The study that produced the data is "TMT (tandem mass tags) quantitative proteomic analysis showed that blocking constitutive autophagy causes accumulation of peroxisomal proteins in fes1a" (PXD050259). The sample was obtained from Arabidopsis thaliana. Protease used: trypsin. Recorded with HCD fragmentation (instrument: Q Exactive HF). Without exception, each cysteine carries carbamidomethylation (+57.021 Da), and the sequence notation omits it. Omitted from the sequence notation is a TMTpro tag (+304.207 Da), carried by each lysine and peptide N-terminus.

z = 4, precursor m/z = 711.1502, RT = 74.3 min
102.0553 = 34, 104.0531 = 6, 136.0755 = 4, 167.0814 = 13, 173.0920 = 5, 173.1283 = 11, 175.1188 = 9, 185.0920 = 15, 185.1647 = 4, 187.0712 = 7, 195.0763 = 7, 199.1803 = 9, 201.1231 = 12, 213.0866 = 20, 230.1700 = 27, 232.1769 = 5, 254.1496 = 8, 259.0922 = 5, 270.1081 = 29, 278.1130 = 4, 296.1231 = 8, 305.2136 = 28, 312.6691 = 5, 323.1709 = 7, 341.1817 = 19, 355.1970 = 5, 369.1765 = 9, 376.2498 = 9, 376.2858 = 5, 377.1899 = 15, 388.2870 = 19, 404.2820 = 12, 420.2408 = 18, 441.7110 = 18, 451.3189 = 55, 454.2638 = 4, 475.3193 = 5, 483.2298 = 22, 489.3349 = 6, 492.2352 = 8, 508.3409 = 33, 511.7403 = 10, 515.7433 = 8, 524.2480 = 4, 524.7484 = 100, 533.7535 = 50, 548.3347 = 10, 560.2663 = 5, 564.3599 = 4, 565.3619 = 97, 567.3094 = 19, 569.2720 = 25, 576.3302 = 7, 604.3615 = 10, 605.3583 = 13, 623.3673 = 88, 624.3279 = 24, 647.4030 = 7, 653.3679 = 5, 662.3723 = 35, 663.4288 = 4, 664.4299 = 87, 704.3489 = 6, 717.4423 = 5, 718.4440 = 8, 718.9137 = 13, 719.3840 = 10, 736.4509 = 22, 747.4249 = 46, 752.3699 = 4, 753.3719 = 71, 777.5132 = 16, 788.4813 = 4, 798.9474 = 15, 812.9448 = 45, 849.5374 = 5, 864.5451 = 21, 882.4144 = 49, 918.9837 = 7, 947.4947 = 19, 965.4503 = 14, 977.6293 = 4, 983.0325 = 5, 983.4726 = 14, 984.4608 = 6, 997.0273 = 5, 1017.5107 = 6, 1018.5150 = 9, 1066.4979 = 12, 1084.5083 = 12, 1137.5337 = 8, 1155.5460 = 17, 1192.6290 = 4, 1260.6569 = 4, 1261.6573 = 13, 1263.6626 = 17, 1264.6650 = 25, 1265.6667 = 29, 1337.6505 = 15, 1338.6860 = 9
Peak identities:
* 104.0531 = immonium M
* 270.1081 = internal PDG
* 305.2136 = tag ion
* 369.1765 = internal PDGV
* 376.2498 = b1
* 451.3189 = y1
* 489.3349 = b2
* 508.3409 = y2
* 604.3615 = b3
* 605.3583 = y3-H2O
* 623.3673 = y3
* 653.3679 = b7-H2O++
* 662.3723 = b7++
* 718.4440 = y4-H2O
* 718.9137 = b8++
* 719.3840 = b4
* 736.4509 = y4
* 747.4249 = b9++
* 812.9448 = b10++
* 849.5374 = y5
* 918.9837 = b12++
* 947.4947 = b13++
* 997.0273 = b14++
Ranking:
1. ALDDGKDLGMPDGVLIN[+0.9840]GK | firm, 99%
Mass error: -2.1 ppm | Explained intensity: 29% | Cleavages seen: 15 of 18 | Neutral mass: 2840.572 Da | Residues the ladder does not order: G5-D7, P11-D12